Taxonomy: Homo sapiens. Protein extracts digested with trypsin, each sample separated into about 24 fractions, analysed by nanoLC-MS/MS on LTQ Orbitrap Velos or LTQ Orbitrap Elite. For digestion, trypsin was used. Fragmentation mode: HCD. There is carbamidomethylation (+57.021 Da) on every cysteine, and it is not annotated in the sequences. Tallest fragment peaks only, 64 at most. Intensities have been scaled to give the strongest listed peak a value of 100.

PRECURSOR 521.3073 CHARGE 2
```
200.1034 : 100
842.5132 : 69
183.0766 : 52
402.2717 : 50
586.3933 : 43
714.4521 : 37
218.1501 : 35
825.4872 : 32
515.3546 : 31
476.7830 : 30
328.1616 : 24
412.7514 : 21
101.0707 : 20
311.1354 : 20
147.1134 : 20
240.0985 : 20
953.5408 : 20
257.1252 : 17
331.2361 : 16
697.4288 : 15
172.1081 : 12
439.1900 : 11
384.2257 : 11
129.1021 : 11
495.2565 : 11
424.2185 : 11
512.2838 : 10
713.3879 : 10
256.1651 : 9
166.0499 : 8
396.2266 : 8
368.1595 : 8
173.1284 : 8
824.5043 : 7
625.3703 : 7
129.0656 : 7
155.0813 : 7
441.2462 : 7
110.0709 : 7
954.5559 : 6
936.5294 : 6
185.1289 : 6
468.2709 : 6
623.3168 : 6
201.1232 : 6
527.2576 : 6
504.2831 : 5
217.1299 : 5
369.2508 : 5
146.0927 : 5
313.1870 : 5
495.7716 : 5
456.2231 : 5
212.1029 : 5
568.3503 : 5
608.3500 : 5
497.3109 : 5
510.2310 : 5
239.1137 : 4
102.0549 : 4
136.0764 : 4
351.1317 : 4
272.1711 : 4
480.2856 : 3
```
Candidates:
1. AQQQAIALAK 99%
Formula: C45H80N14O14 | Calculated monoisotopic mass: 1040.5978 Da | Intensity explained: 73% | Backbone bonds with an ion: 8 of 9 | Neutral mass: 1040.600 Da | Residues whose order the peaks leave open: A1-Q2
Marked peaks:
```
200.1034 : 100 b2+
842.5132 : 69 y8+
183.0766 : 52 b2-NH3+
402.2717 : 50 y4+
586.3933 : 43 y6+
714.4521 : 37 y7+
218.1501 : 35 y2+
825.4872 : 32 y8-NH3+
515.3546 : 31 y5+
476.7830 : 30 unknown
328.1616 : 24 b3+
412.7514 : 21 unknown
101.0707 : 20 imm(Q)
311.1354 : 20 b3-NH3+
147.1134 : 20 y1+
240.0985 : 20 unknown
953.5408 : 20 y9-NH3+
257.1252 : 17 int QQ
331.2361 : 16 y3+
697.4288 : 15 y7-NH3+
172.1081 : 12 a2+
439.1900 : 11 b4-NH3+
384.2257 : 11 int QAIA
129.1021 : 11 y1-H2O+
495.2565 : 11 unknown
424.2185 : 11 unknown
512.2838 : 10 unknown
713.3879 : 10 unknown
256.1651 : 9 int AIA
166.0499 : 8 unknown
396.2266 : 8 unknown
368.1595 : 8 unknown
173.1284 : 8 unknown
824.5043 : 7 unknown
625.3703 : 7 unknown
129.0656 : 7 unknown
155.0813 : 7 unknown
441.2462 : 7 int QQAI
110.0709 : 7 unknown
954.5559 : 6 unknown
936.5294 : 6 unknown
185.1289 : 6 int AI
468.2709 : 6 unknown
623.3168 : 6 b6-NH3+
201.1232 : 6 y2-NH3+
527.2576 : 6 b5+
504.2831 : 5 unknown
217.1299 : 5 unknown
369.2508 : 5 int AIAL
146.0927 : 5 unknown
313.1870 : 5 int QAI
495.7716 : 5 unknown
456.2231 : 5 b4+
212.1029 : 5 unknown
568.3503 : 5 unknown
608.3500 : 5 unknown
497.3109 : 5 unknown
510.2310 : 5 b5-NH3+
239.1137 : 4 unknown
102.0549 : 4 unknown
136.0764 : 4 unknown
351.1317 : 4 unknown
272.1711 : 4 unknown
480.2856 : 3 unknown
```